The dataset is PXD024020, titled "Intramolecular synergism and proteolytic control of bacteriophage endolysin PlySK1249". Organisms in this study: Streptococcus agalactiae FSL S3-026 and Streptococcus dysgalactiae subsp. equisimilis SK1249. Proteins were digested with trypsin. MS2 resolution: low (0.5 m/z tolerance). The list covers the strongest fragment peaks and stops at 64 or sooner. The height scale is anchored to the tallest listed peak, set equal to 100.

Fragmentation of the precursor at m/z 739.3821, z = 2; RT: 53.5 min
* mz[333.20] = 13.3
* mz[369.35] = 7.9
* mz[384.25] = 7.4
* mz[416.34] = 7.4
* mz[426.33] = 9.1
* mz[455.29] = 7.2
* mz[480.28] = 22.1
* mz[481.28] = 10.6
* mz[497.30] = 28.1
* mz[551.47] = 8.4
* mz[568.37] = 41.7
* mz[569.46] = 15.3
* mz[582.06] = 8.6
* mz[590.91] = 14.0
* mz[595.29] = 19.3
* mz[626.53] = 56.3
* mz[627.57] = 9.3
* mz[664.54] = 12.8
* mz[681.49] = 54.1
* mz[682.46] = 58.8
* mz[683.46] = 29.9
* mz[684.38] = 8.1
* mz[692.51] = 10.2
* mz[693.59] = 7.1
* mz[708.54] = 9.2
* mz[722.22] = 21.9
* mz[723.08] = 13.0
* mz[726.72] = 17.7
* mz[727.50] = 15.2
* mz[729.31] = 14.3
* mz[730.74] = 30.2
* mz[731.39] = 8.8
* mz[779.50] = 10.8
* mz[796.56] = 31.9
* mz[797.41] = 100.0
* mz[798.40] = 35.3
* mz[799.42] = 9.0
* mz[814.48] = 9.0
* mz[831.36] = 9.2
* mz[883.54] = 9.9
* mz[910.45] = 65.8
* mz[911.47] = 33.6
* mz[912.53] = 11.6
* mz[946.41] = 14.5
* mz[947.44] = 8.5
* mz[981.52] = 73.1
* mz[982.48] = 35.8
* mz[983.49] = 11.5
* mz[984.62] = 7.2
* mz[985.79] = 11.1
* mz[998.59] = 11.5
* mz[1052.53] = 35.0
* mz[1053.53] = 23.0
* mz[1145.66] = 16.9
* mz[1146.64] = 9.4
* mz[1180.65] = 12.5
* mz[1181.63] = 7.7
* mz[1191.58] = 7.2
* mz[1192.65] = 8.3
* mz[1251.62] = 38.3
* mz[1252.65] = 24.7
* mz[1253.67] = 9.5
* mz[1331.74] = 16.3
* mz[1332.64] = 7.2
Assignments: [(333.20, "y3+ +GEK"), (595.29, "y5+ +DF"), (682.46, "y6+ +S"), (797.41, "y7+ +D"), (910.45, "y8+ +L"), (981.52, "y9+ +A"), (1052.53, "y10+ +A"), (1180.65, "y11+ +Q"), (590.91, "y11++"), (1251.62, "y12+ +A"), (626.53, "y12++"), (426.33, "b4+"), (497.30, "b5+ +A"), (568.37, "b6+ +A"), (681.49, "b7+ +L"), (796.56, "b8+ +D"), (883.54, "b9+ +S"), (998.59, "b10+ +D"), (1145.66, "b11+ +F"), (1331.74, "b13+ +GE"), (551.47, "b6-NH3+"), (664.54, "b7-NH3+"), (779.50, "b8-NH3+"), (480.28, "y4+ or b5-NH3+"), (730.74, "parent-H2O++"), (569.46, "b6+ M+1"), (683.46, "y6+ M+1"), (798.40, "y7+ M+1"), (911.47, "y8+ M+1"), (982.48, "y9+ M+1"), (1053.53, "y10+ M+1"), (1146.64, "b11+ M+1"), (1181.63, "y11+ M+1"), (1252.65, "y12+ M+1"), (1332.64, "b13+ M+1")]
First choice: IIAQAALDSDFGEK
Estimated probability: 0.99
Lower-ranked matches: none
Chemical formula: C65H104N16O23 | Explained intensity: 77% | Bond coverage: 11 of 13 | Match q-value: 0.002 | Protein: Glucosaminidase domain-containing protein (lytG, R4Z8D7) | Location: 69-82 | Protein's organism: Streptococcus agalactiae | Observed mass: 1476.750 Da | Cleavage: one end was not made by the enzyme | Residues the ladder does not order: G12-E13